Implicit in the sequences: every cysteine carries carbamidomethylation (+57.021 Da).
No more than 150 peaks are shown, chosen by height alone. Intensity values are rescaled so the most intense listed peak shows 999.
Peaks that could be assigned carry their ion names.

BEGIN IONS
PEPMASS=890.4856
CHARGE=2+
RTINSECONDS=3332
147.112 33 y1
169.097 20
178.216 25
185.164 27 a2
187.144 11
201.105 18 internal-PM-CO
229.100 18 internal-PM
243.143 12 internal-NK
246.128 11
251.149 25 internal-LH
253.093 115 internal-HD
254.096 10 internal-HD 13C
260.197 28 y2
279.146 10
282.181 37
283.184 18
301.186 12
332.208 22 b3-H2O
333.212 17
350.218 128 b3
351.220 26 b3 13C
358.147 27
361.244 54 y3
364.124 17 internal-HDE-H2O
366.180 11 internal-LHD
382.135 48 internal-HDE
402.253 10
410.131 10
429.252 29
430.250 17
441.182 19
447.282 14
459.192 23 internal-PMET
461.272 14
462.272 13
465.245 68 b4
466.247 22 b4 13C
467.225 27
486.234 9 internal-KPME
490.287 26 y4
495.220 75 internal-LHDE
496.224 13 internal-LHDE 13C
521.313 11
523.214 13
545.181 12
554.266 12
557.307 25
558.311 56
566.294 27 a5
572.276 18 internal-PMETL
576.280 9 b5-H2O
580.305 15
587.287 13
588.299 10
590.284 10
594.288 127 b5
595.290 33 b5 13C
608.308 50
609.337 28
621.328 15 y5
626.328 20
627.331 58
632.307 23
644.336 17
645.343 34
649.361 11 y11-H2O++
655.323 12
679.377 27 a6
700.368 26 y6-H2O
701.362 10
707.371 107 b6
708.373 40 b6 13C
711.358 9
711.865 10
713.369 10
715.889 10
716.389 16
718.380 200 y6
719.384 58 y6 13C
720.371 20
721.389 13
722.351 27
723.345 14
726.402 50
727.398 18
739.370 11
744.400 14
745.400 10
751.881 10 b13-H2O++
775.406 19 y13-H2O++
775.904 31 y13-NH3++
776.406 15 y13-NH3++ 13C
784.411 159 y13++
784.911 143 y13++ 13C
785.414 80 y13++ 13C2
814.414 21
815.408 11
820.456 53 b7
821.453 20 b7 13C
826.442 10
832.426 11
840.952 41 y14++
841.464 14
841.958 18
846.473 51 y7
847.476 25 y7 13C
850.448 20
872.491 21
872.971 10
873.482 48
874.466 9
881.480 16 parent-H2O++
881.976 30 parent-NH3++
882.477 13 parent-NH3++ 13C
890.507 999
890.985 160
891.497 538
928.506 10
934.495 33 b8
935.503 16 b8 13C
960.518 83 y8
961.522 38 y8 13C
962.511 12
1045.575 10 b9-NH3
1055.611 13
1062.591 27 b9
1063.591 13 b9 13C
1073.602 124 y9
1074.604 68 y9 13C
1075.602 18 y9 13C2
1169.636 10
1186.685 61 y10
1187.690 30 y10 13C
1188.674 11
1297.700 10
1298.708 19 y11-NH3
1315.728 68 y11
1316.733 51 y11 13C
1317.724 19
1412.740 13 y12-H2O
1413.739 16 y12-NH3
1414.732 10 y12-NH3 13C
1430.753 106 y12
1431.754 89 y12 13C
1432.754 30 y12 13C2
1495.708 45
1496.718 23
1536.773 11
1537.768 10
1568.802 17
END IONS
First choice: VLHDEILNKPMETLK, firm
Formula: C79H134N20O24S
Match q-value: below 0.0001
Protein: UDP-N-acetylglucosamine transporter (SLC35A3, Q9Y2D2)
Protein's organism: Homo sapiens

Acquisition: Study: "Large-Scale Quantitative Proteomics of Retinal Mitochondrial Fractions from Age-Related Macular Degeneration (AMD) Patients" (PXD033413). The sample was prepared from Homo sapiens. The proteins had been digested by trypsin. Instrument = Orbitrap Fusion Lumos.